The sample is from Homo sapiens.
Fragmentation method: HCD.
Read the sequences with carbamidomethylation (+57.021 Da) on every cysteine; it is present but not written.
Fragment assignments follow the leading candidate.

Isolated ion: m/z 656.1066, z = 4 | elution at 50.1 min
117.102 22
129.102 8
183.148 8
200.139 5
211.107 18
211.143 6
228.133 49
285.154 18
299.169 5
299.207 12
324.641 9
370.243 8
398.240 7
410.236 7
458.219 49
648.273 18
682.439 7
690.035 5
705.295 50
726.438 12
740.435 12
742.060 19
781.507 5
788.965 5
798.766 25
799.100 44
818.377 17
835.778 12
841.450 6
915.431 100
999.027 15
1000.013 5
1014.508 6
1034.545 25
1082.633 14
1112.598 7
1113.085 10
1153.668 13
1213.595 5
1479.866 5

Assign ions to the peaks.
183.148: internal-PL-CO, 200.139: a2, 211.107: b2-NH3, 211.143: internal-PL, 228.133: b2, 285.154: b3, 299.169: internal-QGL, 299.207: internal-KVA, 324.641: y5++, 370.243: a4, 398.240: b4, 458.219: y8++, 648.273: y5, 690.035: y19+++, 705.295: y6, 740.435: b15++, 742.060: y21+++, 798.766: y23+++, 799.100: y23+++ isotope, 818.377: y7, 841.450: y24+++, 915.431: y8, 999.027: y18++, 1014.508: y9, 1034.545: y19++, 1112.598: y21++, 1213.595: y11, 1479.866: b15

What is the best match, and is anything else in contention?
VQGLGVASDVVRKVAQVPLGPECSR [0.99]